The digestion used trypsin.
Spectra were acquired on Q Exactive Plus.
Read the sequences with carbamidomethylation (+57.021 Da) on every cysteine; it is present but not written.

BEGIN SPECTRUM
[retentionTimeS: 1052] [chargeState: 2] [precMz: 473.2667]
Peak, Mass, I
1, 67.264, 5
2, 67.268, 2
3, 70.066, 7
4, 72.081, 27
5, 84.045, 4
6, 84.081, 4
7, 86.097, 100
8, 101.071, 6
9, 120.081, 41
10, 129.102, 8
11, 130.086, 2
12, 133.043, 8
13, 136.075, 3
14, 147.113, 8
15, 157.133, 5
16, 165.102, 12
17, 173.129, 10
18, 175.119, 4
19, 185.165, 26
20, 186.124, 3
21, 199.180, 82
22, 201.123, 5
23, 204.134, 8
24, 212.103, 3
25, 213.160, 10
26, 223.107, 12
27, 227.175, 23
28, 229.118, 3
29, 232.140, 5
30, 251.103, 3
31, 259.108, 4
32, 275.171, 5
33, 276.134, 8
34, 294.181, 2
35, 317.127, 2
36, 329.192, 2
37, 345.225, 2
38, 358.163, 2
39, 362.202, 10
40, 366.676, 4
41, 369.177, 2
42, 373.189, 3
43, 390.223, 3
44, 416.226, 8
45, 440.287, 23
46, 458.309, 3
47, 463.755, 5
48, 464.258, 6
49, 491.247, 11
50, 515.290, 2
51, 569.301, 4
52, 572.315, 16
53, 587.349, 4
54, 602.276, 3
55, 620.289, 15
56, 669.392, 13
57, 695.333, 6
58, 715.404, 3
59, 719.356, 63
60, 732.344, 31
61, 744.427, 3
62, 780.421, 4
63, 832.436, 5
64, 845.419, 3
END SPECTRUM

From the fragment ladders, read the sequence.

From precursor m/z 473.2667 and charge 2+, the neutral mass comes to 944.519 Da.

Reading from the C-terminal end, the y series starts at water plus a proton (19.018):
y1 147.113: +128.095 = K
y2 204.134: +57.021 = G
y3 275.171: +71.037 = A
y4 362.202: +87.031 = S
y5 491.247: +129.045 = E
y6 620.289: +129.042 = E
y7 719.356: +99.067 = V
y8 832.436: +113.080 = L/I
Subtract the last y ion from the whole peptide (MH+): 113.09 = L/I

Peptide matched to the spectrum: LIVEESAGK, computed mass 944.518 Da. These steps cannot tell L from I.

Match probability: 0.99
Fragment ions: 72.08 V immonium, 84.05 E-H2O immonium, 84.08 K-NH3 immonium, 86.10 L/I immonium, 129.10 y1-H2O, 130.09 y1-NH3, 147.11 y1, 185.17 internal-IV-CO, 186.12 y2-H2O, 199.18 a2, 201.12 internal-VE-CO, 204.13 y2, 213.16 internal-IV, 227.18 b2, 229.12 internal-VE, 275.17 y3, 358.16 internal-VEE, 362.20 y4, 464.26 parent-H2O²⁺, 491.25 y5, 602.28 y6-H2O, 620.29 y6, 719.36 y7, 832.44 y8